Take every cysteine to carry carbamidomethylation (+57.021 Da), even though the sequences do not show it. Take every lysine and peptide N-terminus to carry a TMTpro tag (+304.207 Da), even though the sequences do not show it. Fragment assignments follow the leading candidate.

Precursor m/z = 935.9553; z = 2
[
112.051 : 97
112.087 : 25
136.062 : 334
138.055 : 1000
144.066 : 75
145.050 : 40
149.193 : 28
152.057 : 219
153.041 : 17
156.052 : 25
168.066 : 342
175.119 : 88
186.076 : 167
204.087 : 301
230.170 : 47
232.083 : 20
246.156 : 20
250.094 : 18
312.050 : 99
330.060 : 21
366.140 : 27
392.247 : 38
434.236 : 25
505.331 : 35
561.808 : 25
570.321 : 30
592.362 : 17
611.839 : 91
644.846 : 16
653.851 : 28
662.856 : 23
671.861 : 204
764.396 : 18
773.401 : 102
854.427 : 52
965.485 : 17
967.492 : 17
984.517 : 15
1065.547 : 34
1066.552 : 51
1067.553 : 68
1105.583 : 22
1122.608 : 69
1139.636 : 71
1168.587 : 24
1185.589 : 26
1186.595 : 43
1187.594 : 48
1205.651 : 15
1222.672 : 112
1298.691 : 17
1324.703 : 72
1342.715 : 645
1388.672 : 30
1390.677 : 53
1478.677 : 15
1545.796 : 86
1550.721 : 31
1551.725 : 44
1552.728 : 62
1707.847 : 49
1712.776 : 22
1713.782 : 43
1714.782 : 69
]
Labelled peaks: y1 +R = 175.119 | y2 +A = 246.156 | y4 +ST = 434.236 | b1 +S = 392.247 | b2 +L = 505.331 | b3 +S = 592.362 | ox HexNAc fragment = 138.055 | ox HexNAc fragment = 144.066 | ox HexNAc-2H2O = 168.066 | ox HexNAc-H2O = 186.076 | ox HexNAc = 204.087 | ox HexHexNAc = 366.140 | Y0^2+ = 570.321 | Y1^2+ = 671.861 | Y2^2+ = 773.401 | Y3^2+ = 854.427 | Y0 = 1139.636 | Y1 = 1342.715 | Y2 = 1545.796 | Y3 = 1707.847 | imm R-NH3 = 112.087
First choice: SLSN(+730.26)STAR selected as M+1
Certainty: probable
Modifications: an N-glycan of composition HexNAc2Hex2 on N4 | Bonds covered: 6 of 7 | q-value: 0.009 | From protein: Serpin H1 (SERPINH1, P50454) | Taxon: Homo sapiens | Order not fixed by the main ion series: S5-T6

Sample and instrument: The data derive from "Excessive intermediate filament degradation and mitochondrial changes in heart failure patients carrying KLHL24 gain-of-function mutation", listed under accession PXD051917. Organism: Homo sapiens. Protein cleavage by trypsin. Peptides were fragmented with HCD and the spectra were recorded on Orbitrap Exploris 480.